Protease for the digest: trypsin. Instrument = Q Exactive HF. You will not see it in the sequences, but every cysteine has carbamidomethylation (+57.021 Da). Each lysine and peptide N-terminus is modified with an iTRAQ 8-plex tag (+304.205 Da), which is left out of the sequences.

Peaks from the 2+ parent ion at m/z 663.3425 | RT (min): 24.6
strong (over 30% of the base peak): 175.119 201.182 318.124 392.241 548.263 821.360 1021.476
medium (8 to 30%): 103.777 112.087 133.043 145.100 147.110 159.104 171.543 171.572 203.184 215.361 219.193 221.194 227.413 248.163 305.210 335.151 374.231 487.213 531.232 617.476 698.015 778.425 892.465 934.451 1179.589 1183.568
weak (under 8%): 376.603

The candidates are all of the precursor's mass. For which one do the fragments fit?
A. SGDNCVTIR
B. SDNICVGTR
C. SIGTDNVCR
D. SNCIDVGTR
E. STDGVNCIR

Candidate C, SIGTDNVCR.

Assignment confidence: 99%
Peaks accounted for: imm R-NH3 112.087, imm C(cam) 133.043, y1 175.119, y2-NH3 318.124, y2 335.151, b1 392.241, y4-NH3 531.232, y4 548.263, b5 778.425, y7 821.360, b6 892.465, y8 934.451